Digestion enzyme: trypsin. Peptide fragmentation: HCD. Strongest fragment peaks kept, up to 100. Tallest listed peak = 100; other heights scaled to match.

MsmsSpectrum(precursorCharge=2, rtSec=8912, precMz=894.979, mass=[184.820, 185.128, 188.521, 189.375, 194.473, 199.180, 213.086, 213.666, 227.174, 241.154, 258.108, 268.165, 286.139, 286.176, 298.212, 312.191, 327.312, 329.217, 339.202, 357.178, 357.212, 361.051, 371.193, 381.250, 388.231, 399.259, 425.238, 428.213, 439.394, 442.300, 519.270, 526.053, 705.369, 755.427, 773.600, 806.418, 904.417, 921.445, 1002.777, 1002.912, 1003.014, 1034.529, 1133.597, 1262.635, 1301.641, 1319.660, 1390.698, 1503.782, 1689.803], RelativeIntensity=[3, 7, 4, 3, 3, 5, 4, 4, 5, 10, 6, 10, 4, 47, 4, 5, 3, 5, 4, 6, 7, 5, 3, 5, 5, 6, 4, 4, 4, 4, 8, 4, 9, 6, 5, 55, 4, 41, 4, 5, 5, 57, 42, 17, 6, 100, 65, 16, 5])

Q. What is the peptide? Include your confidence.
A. TALLAGEVIDTSVMNVR
Confidence: almost certain

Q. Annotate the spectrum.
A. [(388.231, "y(3)"), (519.270, "y(4)"), (705.369, "y(6)"), (806.418, "y(7)"), (921.445, "y(8)"), (1034.529, "y(9)"), (1133.597, "y(10)"), (1262.635, "y(11)"), (1319.660, "y(12)"), (1390.698, "y(13)"), (1503.782, "y(14)"), (286.176, "b(3)"), (399.259, "b(4)"), (755.427, "b(8)"), (904.417, "y(8)-NH3"), (1301.641, "y(12)-H2O"), (268.165, "b(3)-H2O"), (381.250, "b(4)-H2O"), (185.128, "internal-AL"), (199.180, "internal-LL-CO"), (227.174, "internal-LL"), (258.108, "internal-AGE"), (286.139, "internal-GEV"), (298.212, "internal-ALL"), (357.178, "internal-AGEV"), (371.193, "internal-LAGE")]

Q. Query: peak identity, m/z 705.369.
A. Ion y(6) is the peak at m/z 705.369: the last 6 residues (SVMNVR), charge 1+.